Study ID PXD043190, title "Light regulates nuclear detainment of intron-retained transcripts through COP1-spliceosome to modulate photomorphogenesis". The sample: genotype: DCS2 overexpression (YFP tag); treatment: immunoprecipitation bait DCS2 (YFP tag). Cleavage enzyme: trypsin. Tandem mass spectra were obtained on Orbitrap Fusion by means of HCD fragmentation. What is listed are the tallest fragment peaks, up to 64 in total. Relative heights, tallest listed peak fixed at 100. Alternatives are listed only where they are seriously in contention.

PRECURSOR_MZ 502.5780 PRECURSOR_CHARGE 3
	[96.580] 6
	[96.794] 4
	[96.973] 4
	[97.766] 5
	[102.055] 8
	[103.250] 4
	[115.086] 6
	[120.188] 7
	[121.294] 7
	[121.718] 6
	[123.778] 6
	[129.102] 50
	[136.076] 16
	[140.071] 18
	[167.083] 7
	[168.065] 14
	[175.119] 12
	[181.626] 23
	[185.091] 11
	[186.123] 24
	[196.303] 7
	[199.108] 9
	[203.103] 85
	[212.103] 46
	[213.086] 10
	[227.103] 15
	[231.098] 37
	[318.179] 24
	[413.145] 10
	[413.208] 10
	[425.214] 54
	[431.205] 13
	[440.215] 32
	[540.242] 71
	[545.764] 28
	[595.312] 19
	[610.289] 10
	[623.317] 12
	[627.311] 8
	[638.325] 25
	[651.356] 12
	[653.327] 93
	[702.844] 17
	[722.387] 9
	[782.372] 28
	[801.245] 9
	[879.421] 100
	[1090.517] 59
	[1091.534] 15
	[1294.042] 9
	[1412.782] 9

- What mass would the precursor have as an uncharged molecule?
  In daltons, 1504.712, from (m/z − 1.00728) × 3.

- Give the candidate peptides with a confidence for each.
  1. TEGKPNPEIDSYR - 99%

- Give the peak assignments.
  Imm-E 102.06; Imm-Y 136.08; y1+ 175.12; GK internal 186.12; PE-CO internal 199.11; a2+ 203.10; PN internal 212.10; b2-H2O+ 213.09; PE internal 227.10; b2+ 231.10; y3+ 425.21; y7-H2O++ 431.21; y7++ 440.22; y4+ 540.24; y9++ 545.76; b6-NH3+ 610.29; b6+ 627.31; y11++ 638.33; y5+ 653.33; y12++ 702.84; y6+ 782.37; y7+ 879.42; y9+ 1090.52